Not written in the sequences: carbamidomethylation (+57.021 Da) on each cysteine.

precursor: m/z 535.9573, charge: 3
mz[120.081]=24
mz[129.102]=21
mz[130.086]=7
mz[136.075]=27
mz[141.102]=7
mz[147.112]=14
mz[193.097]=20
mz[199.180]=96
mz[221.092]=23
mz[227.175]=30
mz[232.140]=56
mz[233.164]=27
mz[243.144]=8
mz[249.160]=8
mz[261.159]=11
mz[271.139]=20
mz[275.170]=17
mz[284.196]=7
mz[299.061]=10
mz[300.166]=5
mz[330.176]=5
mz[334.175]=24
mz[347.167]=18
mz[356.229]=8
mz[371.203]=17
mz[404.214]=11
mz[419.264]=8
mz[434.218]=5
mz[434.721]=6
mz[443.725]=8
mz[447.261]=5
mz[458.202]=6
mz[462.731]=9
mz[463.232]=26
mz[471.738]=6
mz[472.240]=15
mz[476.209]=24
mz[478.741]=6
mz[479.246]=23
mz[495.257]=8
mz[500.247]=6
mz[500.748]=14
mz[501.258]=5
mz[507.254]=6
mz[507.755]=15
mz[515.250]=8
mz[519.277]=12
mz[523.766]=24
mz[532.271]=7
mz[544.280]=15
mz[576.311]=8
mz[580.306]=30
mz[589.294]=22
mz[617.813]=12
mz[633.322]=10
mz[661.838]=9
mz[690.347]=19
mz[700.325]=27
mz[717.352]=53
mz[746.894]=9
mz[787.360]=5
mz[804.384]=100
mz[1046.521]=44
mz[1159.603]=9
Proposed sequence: ILGYIK(gg)SGQQEGAK
Confidence: very high
Modifications: a diglycine remnant of ubiquitin on K6; Molecular formula: C70H116N20O23; Theoretical neutral mass: 1604.8522 Da; Share of listed intensity explained: 59%; From protein: Aldehyde dehydrogenase, mitochondrial (Aldh2, P47738); Species: Mus musculus; Precursor neutral mass: 1604.850 Da; Order taken from the database: G8-Q9, G12-A13
Fragment assignments: 804.384: y8 | 199.180: a2 | 717.352: y7 | 1046.521: y9 | 227.175: b2 | 580.306: y10++ | 136.075: imm Y | 700.325: y7-NH3 | 523.766: y9++ | 334.175: int LGY | 221.092: int GY | 129.102: y1-H2O | 193.097: int GY-CO | 690.347: y12++ | 275.170: y3 | 147.112: y1 | 404.214: y4 | 661.838: y11++ | 746.894: y13++ | 1159.603: y10 | 576.311: int GYIK(gg) | 419.264: a4 | 356.229: int IK(gg) | 515.250: y5-NH3 | 284.196: b3 | 130.086: y1-NH3 | 532.271: y5 | 330.176: int K(gg)S | 447.261: b4 | 787.360: y8-NH3

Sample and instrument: Sample organism: Mus musculus. Sample details: material: macrophages; treatment: lipopolysaccharide; extract: K-ε-GG ubiquitin remnant peptide enrichment. Protein digestion was performed with trypsin. MS instrument: Q Exactive | fragmentation: HCD.